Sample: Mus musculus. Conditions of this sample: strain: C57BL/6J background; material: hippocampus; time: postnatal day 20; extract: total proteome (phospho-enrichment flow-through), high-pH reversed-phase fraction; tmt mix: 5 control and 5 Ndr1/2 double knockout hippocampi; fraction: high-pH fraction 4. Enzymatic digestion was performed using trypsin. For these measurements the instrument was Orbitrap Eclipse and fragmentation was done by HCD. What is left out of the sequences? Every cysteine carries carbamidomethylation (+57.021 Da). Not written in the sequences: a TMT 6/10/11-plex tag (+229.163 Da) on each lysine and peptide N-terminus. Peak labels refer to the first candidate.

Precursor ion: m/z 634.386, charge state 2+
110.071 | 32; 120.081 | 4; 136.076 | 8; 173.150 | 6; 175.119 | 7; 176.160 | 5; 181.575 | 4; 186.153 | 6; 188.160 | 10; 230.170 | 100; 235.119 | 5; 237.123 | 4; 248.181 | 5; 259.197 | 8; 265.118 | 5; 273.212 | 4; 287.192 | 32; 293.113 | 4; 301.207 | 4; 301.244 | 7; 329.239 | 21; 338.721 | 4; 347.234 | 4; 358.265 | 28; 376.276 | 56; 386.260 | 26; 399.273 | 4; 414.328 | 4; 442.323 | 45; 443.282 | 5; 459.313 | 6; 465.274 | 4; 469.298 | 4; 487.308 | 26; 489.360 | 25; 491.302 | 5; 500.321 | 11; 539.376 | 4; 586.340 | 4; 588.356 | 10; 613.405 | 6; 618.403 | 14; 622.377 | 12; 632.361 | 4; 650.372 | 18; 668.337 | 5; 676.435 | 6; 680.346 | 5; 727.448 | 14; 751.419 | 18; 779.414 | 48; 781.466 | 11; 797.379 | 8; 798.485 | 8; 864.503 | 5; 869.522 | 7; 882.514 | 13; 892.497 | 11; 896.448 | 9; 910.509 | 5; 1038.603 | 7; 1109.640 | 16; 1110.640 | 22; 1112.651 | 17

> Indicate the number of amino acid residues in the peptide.
Residue count: 7.

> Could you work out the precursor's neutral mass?
In daltons, 1266.757, from (m/z − 1.00728) × 2.

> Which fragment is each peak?
y1 (376.276); y2 (489.360); y3 (618.403); y4 (781.466); y5 (882.514); b1 (287.192); b2 (386.260); b3 (487.308); b4 (650.372); b5 (779.414); b6 (892.497); y5-18 (864.503); b3-18 (469.298); b4-18 (632.361); a1 (259.197); a2 (358.265); a3 (459.313); a4 (622.377); a5 (751.419); internal-TY-28 (237.123); internal-TY (265.118); internal-YE (293.113); Imm-Y (136.076); intact tag (230.170)

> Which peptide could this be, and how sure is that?
  GVTYEIK, very strong, 99%

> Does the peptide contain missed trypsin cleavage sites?
None present.

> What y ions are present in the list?
y1, y2, y3, y4 and y5.

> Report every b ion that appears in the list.
b1, b2, b3, b4, b5 and b6.